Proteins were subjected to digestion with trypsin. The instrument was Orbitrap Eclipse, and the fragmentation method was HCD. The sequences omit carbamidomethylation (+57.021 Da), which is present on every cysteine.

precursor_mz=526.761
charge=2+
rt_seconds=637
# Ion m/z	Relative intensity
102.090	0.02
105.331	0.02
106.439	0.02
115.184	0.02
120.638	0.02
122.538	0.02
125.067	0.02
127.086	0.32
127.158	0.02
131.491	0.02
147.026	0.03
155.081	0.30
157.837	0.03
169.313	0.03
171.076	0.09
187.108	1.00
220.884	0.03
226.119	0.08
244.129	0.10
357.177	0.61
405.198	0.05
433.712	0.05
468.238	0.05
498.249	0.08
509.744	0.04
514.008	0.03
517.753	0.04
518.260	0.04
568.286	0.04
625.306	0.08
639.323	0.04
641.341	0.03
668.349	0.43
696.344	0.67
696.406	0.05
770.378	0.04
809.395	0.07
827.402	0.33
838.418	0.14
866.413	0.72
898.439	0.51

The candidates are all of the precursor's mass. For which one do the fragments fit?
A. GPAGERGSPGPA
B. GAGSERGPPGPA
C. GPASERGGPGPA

Option: A; peptide: GPAGERGSPGPA. Per candidate, the matched b and y ions number 15 for A, 7 for B and 11 for C.

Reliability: secure
Assigned peaks: [(187.11, "y2"), (866.41, "b10"), (898.44, "y10"), (827.40, "y9"), (127.09, "a2"), (155.08, "b2"), (838.42, "a10"), (244.13, "y3"), (226.12, "b3"), (625.31, "b7"), (498.25, "y11++"), (809.40, "b9"), (433.71, "b10++"), (405.20, "b9++"), (770.38, "y8"), (568.29, "b6"), (517.75, "prec-H2O++"), (641.34, "y7")]